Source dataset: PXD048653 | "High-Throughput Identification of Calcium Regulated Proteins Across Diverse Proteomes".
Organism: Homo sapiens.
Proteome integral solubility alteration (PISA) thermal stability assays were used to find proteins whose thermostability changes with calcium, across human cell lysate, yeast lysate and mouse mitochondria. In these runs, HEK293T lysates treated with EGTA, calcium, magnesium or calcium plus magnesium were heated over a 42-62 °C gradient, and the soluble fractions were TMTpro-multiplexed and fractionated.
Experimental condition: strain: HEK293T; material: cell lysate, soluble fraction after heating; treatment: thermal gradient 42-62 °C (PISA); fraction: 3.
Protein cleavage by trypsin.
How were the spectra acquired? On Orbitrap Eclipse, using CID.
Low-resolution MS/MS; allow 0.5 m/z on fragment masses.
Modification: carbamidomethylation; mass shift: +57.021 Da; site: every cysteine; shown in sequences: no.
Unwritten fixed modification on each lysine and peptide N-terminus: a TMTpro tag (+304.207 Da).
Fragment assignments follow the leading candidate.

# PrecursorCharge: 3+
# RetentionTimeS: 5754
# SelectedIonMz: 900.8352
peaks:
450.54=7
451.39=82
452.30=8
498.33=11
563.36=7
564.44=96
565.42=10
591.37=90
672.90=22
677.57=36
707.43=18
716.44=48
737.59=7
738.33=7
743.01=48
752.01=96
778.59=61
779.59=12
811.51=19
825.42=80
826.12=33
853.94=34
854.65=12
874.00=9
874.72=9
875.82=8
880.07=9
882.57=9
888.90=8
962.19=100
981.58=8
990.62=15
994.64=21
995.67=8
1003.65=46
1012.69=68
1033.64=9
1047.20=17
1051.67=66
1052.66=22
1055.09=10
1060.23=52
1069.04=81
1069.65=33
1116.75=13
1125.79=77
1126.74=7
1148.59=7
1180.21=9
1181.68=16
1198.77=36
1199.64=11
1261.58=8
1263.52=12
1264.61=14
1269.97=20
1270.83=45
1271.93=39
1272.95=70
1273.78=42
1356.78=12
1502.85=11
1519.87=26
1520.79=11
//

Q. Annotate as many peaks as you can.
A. 451.39 y1 +K | 564.44 y2 +I | 677.57 y3 +L | 778.59 y4 +T | 994.64 y6 +TD | 1051.67 y7 +G | 1198.77 y8 +F | 1356.78 y10 +SA | 1519.87 y11 +Y | 737.59 b1 +K | 1181.68 b5 | 591.37 b5^2 | 672.90 b6^2 +Y | 716.44 b7^2 +S | 1502.85 b8 +A | 752.01 b8^2 | 825.42 b9^2 +F | 962.19 b12^2 +GTD | 1012.69 b13^2 +T | 1069.04 b14^2 +L | 1125.79 b15^2 +I | 1033.64 y7-18 | 743.01 b8-18^2 | 1003.65 b13-18^2 | 1060.23 b14-18^2 | 1116.75 b15-18^2 | 853.94 b10^2 or y13^2 | 452.30 y1 isotope | 565.42 y2 isotope | 779.59 y4 isotope | 1052.66 y7 isotope | 1199.64 y8 isotope | 1520.79 y11 isotope

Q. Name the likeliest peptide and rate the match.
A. KEEADYSAFGTDTLIK - 0.99